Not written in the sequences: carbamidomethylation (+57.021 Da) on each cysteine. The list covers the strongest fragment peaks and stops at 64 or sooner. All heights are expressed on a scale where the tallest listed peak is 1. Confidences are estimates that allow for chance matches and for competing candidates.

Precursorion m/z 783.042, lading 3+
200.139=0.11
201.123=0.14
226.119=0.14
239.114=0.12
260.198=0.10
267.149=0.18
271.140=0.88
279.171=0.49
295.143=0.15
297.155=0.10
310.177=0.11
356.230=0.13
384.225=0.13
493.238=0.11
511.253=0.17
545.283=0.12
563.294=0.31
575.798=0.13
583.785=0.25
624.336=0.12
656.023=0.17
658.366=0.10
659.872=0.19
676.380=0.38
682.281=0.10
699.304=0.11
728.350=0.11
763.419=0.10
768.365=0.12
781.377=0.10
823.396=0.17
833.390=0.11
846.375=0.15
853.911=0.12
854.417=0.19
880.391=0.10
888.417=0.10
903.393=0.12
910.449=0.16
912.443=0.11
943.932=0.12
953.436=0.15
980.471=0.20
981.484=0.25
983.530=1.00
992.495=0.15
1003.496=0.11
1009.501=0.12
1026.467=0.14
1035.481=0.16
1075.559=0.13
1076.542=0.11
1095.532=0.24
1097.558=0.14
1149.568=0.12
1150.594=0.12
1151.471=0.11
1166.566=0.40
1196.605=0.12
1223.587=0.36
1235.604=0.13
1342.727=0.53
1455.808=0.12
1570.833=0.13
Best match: HTGPGILSM(+15.99)ANAGPNTNGSQFFI 99%
PTMs: oxidation on M9
Chemical formula: C102H155N29O33S
Calculated mass: 2346.1063 Da
Matched intensity: 34%
Backbone bonds with an ion: 12 of 22
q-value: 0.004
From protein: Peptidyl-prolyl cis-trans isomerase A (PPIA, P62937)
Peptide ends: one end was not made by the enzyme
Labelled peaks: {"y2": 279.171, "b2": 239.114, "b6": 563.294, "b7": 676.380, "b8": 763.419, "b9": 910.449, "b10": 981.484, "b11": 1095.532, "b12": 1166.566, "b12²⁺": 583.785, "b13": 1223.587, "b16²⁺": 768.365, "b18²⁺": 853.911, "b6-H2O": 545.283, "b7-H2O": 658.366, "b19-H2O²⁺": 888.417, "b21-NH3²⁺": 1026.467, "int(AGP)": 226.119, "b18²⁺ isotope": 854.417}

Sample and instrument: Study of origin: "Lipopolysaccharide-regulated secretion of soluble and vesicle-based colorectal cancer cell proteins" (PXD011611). The biological material was derived from Homo sapiens. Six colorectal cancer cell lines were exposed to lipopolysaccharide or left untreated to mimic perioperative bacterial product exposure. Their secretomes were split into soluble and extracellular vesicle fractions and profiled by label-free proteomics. The sample: health: colorectal cancer. Protein digestion was performed with trypsin. Acquisition: HCD on Q Exactive.